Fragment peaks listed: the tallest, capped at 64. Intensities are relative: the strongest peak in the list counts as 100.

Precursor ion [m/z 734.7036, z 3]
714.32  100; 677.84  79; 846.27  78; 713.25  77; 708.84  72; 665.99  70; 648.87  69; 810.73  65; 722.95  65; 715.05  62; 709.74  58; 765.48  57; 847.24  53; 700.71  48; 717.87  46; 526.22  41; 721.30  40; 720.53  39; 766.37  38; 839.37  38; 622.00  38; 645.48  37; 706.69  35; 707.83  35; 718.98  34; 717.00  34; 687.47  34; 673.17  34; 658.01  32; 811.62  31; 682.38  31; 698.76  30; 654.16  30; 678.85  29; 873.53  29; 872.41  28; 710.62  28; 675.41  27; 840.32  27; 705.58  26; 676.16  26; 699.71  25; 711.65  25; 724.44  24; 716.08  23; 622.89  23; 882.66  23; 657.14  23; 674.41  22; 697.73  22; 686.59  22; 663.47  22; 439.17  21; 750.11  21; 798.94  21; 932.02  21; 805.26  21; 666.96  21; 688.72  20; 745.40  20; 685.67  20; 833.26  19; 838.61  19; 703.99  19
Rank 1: (cam)-FANSLSGVQQQLQAFSTYR (about even)
Fragment matches: 439.17 is y3, 526.22 is y4, 665.99 is b12(2+), 673.17 is y5, 685.67 is y11(2+), 765.48 is b14(2+), 833.26 is b8, 872.41 is y7, 882.66 is b16(2+)

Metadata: Peptides were generated by digestion with trypsin. Fragmentation mode: CID. Fragment tolerance: 0.5 m/z.